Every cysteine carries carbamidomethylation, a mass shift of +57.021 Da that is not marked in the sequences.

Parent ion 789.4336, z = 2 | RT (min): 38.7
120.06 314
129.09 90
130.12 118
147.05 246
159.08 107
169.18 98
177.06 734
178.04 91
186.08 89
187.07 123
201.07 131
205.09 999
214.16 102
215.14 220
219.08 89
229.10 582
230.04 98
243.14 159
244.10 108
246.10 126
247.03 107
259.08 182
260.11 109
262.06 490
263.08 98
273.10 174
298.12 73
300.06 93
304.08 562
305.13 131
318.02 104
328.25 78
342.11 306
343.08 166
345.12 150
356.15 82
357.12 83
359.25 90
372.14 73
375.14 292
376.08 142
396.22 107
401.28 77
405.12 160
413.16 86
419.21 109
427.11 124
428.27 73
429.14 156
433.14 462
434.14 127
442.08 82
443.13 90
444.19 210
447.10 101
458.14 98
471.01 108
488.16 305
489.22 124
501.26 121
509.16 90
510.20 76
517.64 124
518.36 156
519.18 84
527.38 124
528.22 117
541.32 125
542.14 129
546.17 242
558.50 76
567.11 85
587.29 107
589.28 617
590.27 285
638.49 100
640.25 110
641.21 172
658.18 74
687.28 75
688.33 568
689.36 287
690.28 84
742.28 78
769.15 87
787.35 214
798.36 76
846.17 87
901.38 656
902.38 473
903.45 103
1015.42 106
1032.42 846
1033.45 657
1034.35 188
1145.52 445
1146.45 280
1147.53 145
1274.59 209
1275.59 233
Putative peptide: GFVELMNVVTLLDK - 0.99
PTMs: none; Chemical formula: C72H120N16O21S; Monoisotopic mass: 1576.8535 Da; Intensity explained: 56%; Bond coverage: 12 of 13; From protein: Nuclear pore complex protein Nup160 homolog (Nup160, Q9VKJ3); Species: Drosophila melanogaster; Precursor neutral mass: 1576.853 Da; Order not fixed by the main ion series: G1-F2
Peaks accounted for:
y1	147.05
y2	262.06
y3	375.14
y4	488.16
y5	589.28
y6	688.33
y7	787.35
y8	901.38
y9	1032.42
y10	1145.52
y11	1274.59
y12++	687.28
b2	205.09
b3	304.08
b4	433.14
b5	546.17
y3-H2O	357.12
y9-NH3	1015.42
b2-H2O	187.07
a2	177.06
a4	405.12
imm F	120.06
b4 iso1	434.14
y4 iso1	489.22
y5 iso1	590.27
y6 iso1	689.36
y8 iso1	902.38
y9 iso1	1033.45
y10 iso1	1146.45

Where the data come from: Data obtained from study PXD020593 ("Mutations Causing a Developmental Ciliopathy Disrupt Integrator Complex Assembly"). The study's record names Drosophila melanogaster and Homo sapiens. Sample conditions: strain: S2. Peptides were produced with trypsin as the protease. Analysis was carried out on Orbitrap Fusion. Low-resolution MS/MS; allow 0.5 m/z on fragment masses.